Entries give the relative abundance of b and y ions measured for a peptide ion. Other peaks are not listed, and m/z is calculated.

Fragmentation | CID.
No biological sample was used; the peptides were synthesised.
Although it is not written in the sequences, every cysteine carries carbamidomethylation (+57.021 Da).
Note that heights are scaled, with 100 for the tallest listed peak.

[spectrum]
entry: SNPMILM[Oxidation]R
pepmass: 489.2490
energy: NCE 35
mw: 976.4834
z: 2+
175.1190;1% y1
202.0822;9% b2
274.6649;1% y4^2+
299.1350;6% b3
322.1544;2% y2
340.1851;1% y5^2+
388.7115;100% y6^2+
430.1755;2% b4
435.2384;8% y3
445.7330;2% y7^2+
543.2595;3% b5
548.3225;5% y4
656.3436;1% b6
679.3630;2% y5
776.4157;29% y6
803.3790;1% b7
890.4587;1% y7

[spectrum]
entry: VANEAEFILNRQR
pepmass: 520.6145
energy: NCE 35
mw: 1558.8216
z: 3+
171.1128;3% b2
175.1190;1% y1
230.1430;1% y3^2+
285.1557;1% b3
287.1644;1% y4^2+
303.1775;1% y2
343.7065;1% y5^2+
400.2485;1% y6^2+
414.1983;2% b4
459.2786;1% y3
473.7827;2% y7^2+
485.2354;1% b5
538.3040;5% y8^2+
573.8226;11% y9^2+
614.2780;1% b6
629.3329;1% b11^2+
638.3439;6% y10^2+
693.3622;1% b12^2+
695.3653;100% y11^2+
730.8839;30% y12^2+
761.3464;1% b7
799.4897;1% y6
874.4305;1% b8
987.5146;1% b9
1101.5575;1% b10

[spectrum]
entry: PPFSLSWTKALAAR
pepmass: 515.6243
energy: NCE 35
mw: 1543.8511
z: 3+
159.1002;1% y3^2+
175.1190;3% y1
195.1128;1% b2
215.6423;1% y4^2+
246.1561;2% y2
251.1608;1% y5^2+
315.2083;6% y6^2+
317.1932;10% y3
342.1812;3% b3
365.7321;4% y7^2+
429.2133;1% b4
430.2773;24% y4
458.7718;4% y8^2+
501.3144;57% y5
502.2878;17% y9^2+
522.7793;1% b9^2+
542.2973;3% b5
558.2979;15% b10^2+
558.8298;15% y10^2+
602.3458;11% y11^2+
614.8398;2% b11^2+
629.3293;20% b6
629.4093;20% y6
650.3585;1% b12^2+
675.8801;35% y12^2+
685.8770;1% b13^2+
724.4064;100% y13^2+
730.4570;5% y7
815.4086;6% b7
916.4564;14% b8
916.5363;14% y8
1003.5684;1% y9
1044.5513;2% b9
1115.5884;1% b10
1116.6523;1% y10
1203.6844;1% y11

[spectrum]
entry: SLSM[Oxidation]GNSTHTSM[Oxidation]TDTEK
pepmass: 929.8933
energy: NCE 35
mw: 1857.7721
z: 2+
276.1554;1% y2
288.1554;1% b3
377.2031;39% y3
435.1908;1% b4
492.2122;9% b5
492.2300;9% y4
533.2295;1% y9^2+
560.2404;1% b11^2+
583.7534;2% y10^2+
593.2777;24% y5
606.2552;6% b6
684.2819;2% b13^2+
684.2908;2% y12^2+
693.2872;5% b7
712.8016;11% y13^2+
740.3131;21% y6
741.7954;4% b14^2+
786.3193;31% y14^2+
794.3349;5% b8
827.3452;52% y7
829.8353;100% y15^2+
856.8405;40% b16^2+
886.3773;9% y16^2+
931.3938;2% b9
1032.4415;32% b10
1065.4517;59% y9
1119.4735;14% b11
1166.4994;30% y10
1253.5314;25% y11
1266.5089;13% b12
1367.5566;14% b13
1367.5743;14% y12
1424.5958;23% y13
1482.5835;52% b14
1571.6312;2% y14
1583.6312;14% b15
1658.6632;2% y15
1712.6738;14% b16

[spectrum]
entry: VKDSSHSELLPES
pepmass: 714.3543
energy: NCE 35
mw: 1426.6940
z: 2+
228.1707;1% b2
235.0925;1% y2
332.1452;42% y3
343.1976;1% b3
371.1799;1% b7^2+
430.2296;1% b4
435.7012;1% b8^2+
445.2293;5% y4
456.2271;1% y8^2+
492.2433;1% b9^2+
517.2617;1% b5
543.2591;1% y10^2+
548.7853;5% b10^2+
558.3134;1% y5
597.3117;8% b11^2+
600.7726;1% y11^2+
654.3206;4% b6
661.8329;35% b12^2+
664.8201;1% y12^2+
687.3560;2% y6
741.3526;1% b7
774.3880;1% y7
870.3952;3% b8
911.4469;1% y8
983.4792;11% b9
998.4789;1% y9
1085.5110;1% y10
1096.5634;100% b10
1193.6161;1% b11
1200.5378;2% y11
1322.6587;1% b12

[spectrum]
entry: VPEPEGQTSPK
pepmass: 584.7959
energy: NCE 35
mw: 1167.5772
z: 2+
197.1284;5% b2
244.1656;5% y2
309.1663;1% y6^2+
326.1711;14% b3
331.1976;4% y3
373.6876;1% y7^2+
422.2140;20% y8^2+
432.2453;5% y4
486.7353;2% y9^2+
535.2617;88% y10^2+
552.2664;2% b5
560.3038;1% y5
609.2878;1% b6
617.3253;8% y6
737.3464;1% b7
746.3679;3% y7
838.3941;1% b8
843.4207;100% y8
925.4261;3% b9
972.4633;18% y9
1022.4789;1% b10
1069.5160;3% y10

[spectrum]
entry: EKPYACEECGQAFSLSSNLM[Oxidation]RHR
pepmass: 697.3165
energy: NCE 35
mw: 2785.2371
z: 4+
243.4710;1% y5^3+
258.1448;2% b2
281.4853;1% y6^3+
295.1526;1% b5^2+
312.1779;1% y2
339.5067;1% y8^3+
355.1976;1% b3
377.2014;1% y9^3+
406.2120;1% y10^3+
439.6893;2% b7^2+
455.2348;4% y11^3+
465.2403;1% y7^2+
468.2790;1% y3
478.9139;2% y12^3+
504.2106;3% b8^2+
508.7563;6% y8^2+
518.2609;6% b4
521.6000;4% y13^3+
540.6072;4% y14^3+
565.2984;14% y9^2+
584.2259;11% b9^2+
589.2980;10% b5
593.9507;18% y15^3+
608.8144;44% y10^2+
612.7366;9% b10^2+
615.3144;3% y4
636.9650;7% y16^3+
676.7659;19% b11^2+
682.3486;100% y11^2+
712.2845;5% b12^2+
717.8672;69% y12^2+
728.3984;3% y5
749.3287;4% b6
757.0018;6% y19^3+
781.8964;16% y13^2+
785.8187;4% b13^2+
810.4072;64% y14^2+
811.3562;25% y20^3+
829.3347;2% b14^2+
842.4413;2% y6
843.7071;60% y21^3+
871.3824;1% b22^3+
878.3713;5% b7
885.8767;4% b15^2+
886.4055;4% y22^3+
890.4225;49% y15^2+
954.9438;16% y16^2+
972.9088;4% b17^2+
1007.4139;6% b8
1019.4651;11% y17^2+
1086.4723;1% b19^2+
1167.4446;3% b9
1216.5306;1% y20^2+
1216.6215;1% y10
1224.4659;1% b10
1238.0405;1% b21^2+
1352.5245;1% b11
1423.5616;1% b12

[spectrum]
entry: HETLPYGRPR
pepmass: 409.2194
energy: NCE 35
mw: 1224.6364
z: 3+
136.5895;1% y2^2+
175.1190;3% y1
184.5819;1% b3^2+
214.6400;1% y3^2+
241.1239;1% b4^2+
243.1508;2% y4^2+
267.1088;32% b2
272.1717;6% y2
289.6503;2% b5^2+
324.6824;1% y5^2+
368.1565;3% b3
371.1819;1% b6^2+
373.2088;40% y6^2+
428.2728;1% y3
480.2747;100% y8^2+
481.2405;84% b4
485.2943;5% y4
578.2933;1% b5
648.3576;3% y5
741.3566;1% b6
745.4104;10% y6
798.3781;1% b7
858.4944;1% y7
954.4792;1% b8

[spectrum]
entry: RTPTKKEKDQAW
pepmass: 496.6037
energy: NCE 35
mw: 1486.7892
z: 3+
205.0972;18% y1
258.1561;4% b2
276.1343;5% y2
292.6794;1% b5^2+
355.2088;1% b3
356.7269;10% b6^2+
388.6823;1% y6^2+
404.1928;3% y3
421.2481;6% b7^2+
452.7298;25% y7^2+
456.2565;8% b4
485.2956;17% b8^2+
516.7773;2% y8^2+
519.2198;1% y4
542.8091;13% b9^2+
567.3011;1% y9^2+
584.3515;25% b5
606.8384;17% b10^2+
615.8275;1% y10^2+
642.3569;100% b11^2+
647.3148;4% y5
666.3513;1% y11^2+
712.4464;1% b6
776.3574;10% y6
841.4890;1% b7
904.4523;3% y7
969.5840;1% b8